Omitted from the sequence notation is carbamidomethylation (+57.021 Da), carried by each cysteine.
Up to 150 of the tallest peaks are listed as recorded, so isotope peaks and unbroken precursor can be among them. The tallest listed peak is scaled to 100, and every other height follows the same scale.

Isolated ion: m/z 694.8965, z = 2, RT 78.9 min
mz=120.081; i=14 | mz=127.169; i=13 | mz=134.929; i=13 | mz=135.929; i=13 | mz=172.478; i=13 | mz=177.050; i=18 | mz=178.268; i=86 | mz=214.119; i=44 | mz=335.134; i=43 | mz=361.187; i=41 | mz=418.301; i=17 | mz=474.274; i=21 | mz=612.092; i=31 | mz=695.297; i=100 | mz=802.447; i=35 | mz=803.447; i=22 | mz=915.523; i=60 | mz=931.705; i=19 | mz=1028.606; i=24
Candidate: (+43.01)-GLFIIDDKGVLR
Confidence: 0.30
Could also be: something else, probability 0.70
Labelled peaks: 120.081 Imm-F, 214.119 b2, 361.187 b3, 474.274 b4, 802.447 y7, 803.447 y7 iso1, 915.523 y8, 1028.606 y9

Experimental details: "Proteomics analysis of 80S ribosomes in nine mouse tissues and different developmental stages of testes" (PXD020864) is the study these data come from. Sampled organism(s): Mus musculus. 80S monosomes isolated; proteins extracted in urea buffer, trypsin digested, desalted on tC18 Sep-Pak; nanoLC (Easy-nLC 1200, PepMap C18 trap and 25 cm analytical column) coupled to Orbitrap Fusion Lumos. Digest: trypsin. Acquisition: HCD on Orbitrap Fusion Lumos.